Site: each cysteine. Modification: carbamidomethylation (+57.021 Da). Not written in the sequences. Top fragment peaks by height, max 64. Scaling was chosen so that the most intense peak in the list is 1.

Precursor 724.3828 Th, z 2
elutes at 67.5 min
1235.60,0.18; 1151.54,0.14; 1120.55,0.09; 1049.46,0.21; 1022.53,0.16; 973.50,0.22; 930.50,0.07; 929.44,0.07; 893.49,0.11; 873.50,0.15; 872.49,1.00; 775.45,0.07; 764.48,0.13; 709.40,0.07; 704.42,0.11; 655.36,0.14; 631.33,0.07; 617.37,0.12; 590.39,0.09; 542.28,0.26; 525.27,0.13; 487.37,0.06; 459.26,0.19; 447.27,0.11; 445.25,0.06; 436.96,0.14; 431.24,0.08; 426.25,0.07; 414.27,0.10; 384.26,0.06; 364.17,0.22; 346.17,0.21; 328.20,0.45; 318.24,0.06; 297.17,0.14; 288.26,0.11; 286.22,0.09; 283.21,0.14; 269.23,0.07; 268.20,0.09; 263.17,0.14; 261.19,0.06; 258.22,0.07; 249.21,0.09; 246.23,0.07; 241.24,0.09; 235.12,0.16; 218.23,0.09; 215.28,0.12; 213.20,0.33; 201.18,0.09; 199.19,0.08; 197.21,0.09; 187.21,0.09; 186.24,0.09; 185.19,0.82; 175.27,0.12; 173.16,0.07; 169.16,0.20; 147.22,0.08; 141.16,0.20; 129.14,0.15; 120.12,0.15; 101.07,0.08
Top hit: LVDFTPANMQIAK (0.99)
Cleavages seen: 10 of 12
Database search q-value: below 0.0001
Source protein: Uncharacterized protein (SPN3US_0179, G5DES2)
Species: Salmonella phage
Stretches of unproven order: L1-V2, Q10-I11
Matched peaks: 147.22 = y1 +K, 218.23 = y2 +A, 459.26 = y4 +QI, 590.39 = y5 +M, 704.42 = y6 +N, 775.45 = y7 +A, 872.49 = y8 +P, 436.96 = y8++, 973.50 = y9 +T, 487.37 = y9++, 1120.55 = y10 +F, 1235.60 = y11 +D, 213.20 = b2 +LV, 328.20 = b3 +D, 129.14 = y1-H2O, 201.18 = y2-NH3, 655.36 = b6-H2O, 185.19 = a2, 447.27 = a4, 120.12 = imm. F, 873.50 = y8 isotope

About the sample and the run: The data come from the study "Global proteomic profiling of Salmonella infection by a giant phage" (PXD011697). Sampled organism(s): Salmonella phage SPN3US. Sample conditions: material: cells; medium: M9CA medium with glucose. For digestion, trypsin was used. The instrument was Orbitrap Fusion Lumos. Expect fragment mass errors of up to 0.5 m/z.